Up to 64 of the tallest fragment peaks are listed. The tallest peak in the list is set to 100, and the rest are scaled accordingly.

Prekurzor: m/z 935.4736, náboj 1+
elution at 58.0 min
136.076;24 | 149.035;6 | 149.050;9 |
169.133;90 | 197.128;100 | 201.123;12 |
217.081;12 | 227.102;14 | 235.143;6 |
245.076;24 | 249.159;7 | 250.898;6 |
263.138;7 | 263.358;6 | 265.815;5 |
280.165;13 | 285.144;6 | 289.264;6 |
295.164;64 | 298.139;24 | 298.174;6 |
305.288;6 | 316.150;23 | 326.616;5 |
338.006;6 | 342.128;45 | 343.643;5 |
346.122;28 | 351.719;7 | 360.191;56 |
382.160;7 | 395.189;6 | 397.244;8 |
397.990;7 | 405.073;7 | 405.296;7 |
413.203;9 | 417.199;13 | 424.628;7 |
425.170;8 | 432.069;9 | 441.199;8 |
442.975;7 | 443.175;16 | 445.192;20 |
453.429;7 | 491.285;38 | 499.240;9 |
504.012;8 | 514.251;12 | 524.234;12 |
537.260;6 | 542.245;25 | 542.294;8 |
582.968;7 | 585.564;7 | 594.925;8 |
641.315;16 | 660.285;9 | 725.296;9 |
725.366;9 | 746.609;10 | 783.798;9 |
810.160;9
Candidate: VTDEPVYI
Probability: 99%
Alternatives: none in contention
Cleavages seen: 5 of 7; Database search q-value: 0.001; Protein: WD repeat-containing protein 43 (WDR43, Q15061); Organism: Homo sapiens
Assigned peaks: 136.076 = immonium Y; 201.123 = b2; 295.164 = y2; 316.150 = b3; 342.128 = int. DEP; 346.122 = int. TDE; 360.191 = int. PVY; 417.199 = a4; 441.199 = int. DEPV; 443.175 = int. TDEP; 445.192 = b4; 491.285 = y4; 514.251 = a5; 524.234 = b5-H2O; 542.245 = b5; 641.315 = b6

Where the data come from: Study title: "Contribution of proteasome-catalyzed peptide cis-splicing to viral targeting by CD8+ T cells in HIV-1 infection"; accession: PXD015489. Species of origin: Homo sapiens. The study asks whether proteasome-catalyzed peptide cis-splicing generates HLA class I-bound HIV-1 epitopes on infected cells. HLA-I peptides were immunoprecipitated from HIV-1-infected and uninfected human cell lines (C8166 T cells and CD4.221 single HLA allele transfectants) and sequenced de novo by LC-MS/MS to find spliced viral peptides. Cells lysed, HLA-I complexes immunoprecipitated with W6/32, peptides acid-eluted, RP-HPLC fractionated (odd/even pools without beta2-microglobulin), label-free LC-MS/MS on Orbitrap Fusion Lumos with de novo sequencing. Sample details: strain: C8166; material: T cell line cells; treatment: HIV-1 IIIB infection; extract: HLA class I-bound peptides (W6/32 immunoprecipitation). The samples were not digested with a protease. Acquisition instrument: Orbitrap Fusion Lumos.